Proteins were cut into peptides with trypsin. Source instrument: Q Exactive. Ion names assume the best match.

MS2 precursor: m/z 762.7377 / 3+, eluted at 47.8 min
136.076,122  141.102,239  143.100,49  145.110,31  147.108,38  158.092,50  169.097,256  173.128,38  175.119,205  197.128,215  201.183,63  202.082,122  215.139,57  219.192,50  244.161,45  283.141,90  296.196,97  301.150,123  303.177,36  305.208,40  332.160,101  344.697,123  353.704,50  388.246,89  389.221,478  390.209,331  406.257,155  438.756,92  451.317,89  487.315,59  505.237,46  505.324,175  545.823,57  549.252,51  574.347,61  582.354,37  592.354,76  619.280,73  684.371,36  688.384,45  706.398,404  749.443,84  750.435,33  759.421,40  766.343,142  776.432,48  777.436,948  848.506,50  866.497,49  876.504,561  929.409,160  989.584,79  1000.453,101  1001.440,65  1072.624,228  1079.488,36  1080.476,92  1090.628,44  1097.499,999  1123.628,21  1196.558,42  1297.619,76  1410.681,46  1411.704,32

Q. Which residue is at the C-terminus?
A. Arginine [R].

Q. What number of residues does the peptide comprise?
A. Length: 18 residues.

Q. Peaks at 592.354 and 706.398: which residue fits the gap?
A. The distance between the peaks is 114.044, which fits the residue mass of asparagine (N), 114.043.

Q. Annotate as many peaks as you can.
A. y1 +R = 175.119, y2 +Q = 303.177, y3 +S = 390.209, y4 +D = 505.237, y5 +N = 619.280, y6 +F = 766.343, y7 +Y = 929.409, y8 +A = 1000.453, y9 +P = 1097.499, y9^2+ = 549.252, y10 +V = 1196.558, y11 +T = 1297.619, y12 +I = 1410.681, b1 +[iTRAQ8plex]-T = 406.257, b2 +V = 505.324, b3 +S = 592.354, b4 +N = 706.398, b5 +A = 777.436, b6 +V = 876.504, b7 +I = 989.584, b8 +T = 1090.628, y1-NH3 = 158.092, y9-H2O = 1079.488, y9-NH3 = 1080.476, b2-H2O = 487.315, b3-H2O = 574.347, b4-H2O = 688.384, b5-H2O = 759.421, b8-H2O = 1072.624, a5 = 749.443, a6 = 848.506, internal PA-CO = 141.102, internal PA = 169.097, internal VP = 197.128, internal SN = 202.082, internal IT = 215.139, internal VSN-H2O = 283.141, internal VSN = 301.150, internal PAY = 332.160, immonium Y = 136.076

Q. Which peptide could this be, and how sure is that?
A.
  [iTRAQ8plex]-TVSNAVITVPAYFNDSQR (prob. 0.99)

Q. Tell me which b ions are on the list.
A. b1, b2, b3, b4, b5, b6, b7 and b8.

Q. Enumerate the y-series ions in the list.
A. y1, y2, y3, y4, y5, y6, y7, y8, y9, y10, y11 and y12.